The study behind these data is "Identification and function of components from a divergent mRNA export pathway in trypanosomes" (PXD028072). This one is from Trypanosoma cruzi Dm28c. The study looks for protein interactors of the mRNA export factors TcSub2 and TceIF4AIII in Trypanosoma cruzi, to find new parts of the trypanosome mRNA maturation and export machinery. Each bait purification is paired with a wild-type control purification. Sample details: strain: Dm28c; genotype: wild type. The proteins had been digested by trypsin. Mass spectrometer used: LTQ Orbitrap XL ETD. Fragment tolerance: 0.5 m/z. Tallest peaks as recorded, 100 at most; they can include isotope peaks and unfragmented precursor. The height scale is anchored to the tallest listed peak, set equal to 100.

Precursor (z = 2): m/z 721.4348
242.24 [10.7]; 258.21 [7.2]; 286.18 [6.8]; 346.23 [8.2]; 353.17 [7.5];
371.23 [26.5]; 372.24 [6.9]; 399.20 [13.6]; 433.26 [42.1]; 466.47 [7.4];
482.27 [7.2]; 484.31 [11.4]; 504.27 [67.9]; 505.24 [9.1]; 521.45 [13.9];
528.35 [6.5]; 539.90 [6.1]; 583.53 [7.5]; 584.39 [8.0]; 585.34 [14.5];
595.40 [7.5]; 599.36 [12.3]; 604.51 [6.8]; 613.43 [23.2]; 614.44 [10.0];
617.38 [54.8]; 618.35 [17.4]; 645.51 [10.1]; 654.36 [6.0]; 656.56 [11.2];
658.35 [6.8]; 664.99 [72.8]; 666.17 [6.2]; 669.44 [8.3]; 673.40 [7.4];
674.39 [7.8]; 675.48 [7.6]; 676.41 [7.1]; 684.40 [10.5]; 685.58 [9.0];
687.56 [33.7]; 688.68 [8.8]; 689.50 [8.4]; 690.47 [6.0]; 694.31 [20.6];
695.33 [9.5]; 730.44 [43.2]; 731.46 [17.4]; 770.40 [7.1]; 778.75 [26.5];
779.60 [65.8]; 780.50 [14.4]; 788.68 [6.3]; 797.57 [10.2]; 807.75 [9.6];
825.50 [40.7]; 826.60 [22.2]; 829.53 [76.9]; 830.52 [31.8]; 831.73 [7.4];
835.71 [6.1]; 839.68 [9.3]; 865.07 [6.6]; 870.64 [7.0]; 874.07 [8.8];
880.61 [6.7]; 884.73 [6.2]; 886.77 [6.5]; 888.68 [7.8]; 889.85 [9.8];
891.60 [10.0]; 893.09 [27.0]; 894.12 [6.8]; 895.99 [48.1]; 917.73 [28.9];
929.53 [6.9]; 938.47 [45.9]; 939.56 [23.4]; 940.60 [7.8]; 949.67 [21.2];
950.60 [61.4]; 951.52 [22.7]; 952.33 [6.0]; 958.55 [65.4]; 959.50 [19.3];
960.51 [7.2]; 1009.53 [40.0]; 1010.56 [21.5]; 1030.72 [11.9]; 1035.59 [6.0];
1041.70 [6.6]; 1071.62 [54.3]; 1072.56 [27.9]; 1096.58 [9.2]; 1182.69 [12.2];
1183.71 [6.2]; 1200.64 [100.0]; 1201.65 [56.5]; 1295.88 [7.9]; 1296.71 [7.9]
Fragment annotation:
242.24 b2
258.21 y2-NH3
346.23 y3
353.17 b3-H2O
371.23 b3
372.24 b3 isotope
433.26 y4
484.31 b4
504.27 y5
505.24 y5 isotope
585.34 a5
595.40 b5-H2O
599.36 y6-H2O
613.43 b5
614.44 b5 isotope
617.38 y6
618.35 y6 isotope
664.99 y12++
684.40 a6
694.31 b6-H2O
695.33 b6-H2O isotope
730.44 y7
731.46 y7 isotope
825.50 b7
826.60 b7 isotope
829.53 y8
830.52 y8 isotope
938.47 b8
939.56 b8 isotope
958.55 y9
959.50 y9 isotope
1009.53 b9
1010.56 b9 isotope
1071.62 y10
1072.56 y10 isotope
1096.58 b10
1182.69 y11-H2O
1200.64 y11
1201.65 y11 isotope
1295.88 b12
1296.71 b12 isotope
Candidate: IKELEVLLASAQK, probability 99%
Calculated monoisotopic mass: 1440.8552 Da | Intensity explained: 61% | Source protein: C2 domain-containing protein (TCDM_11424, V5B4V3) | Residues: 381-393 | Protein's organism: Trypanosoma cruzi | Observed mass: 1440.855 Da | Stretches of unproven order: A11-Q12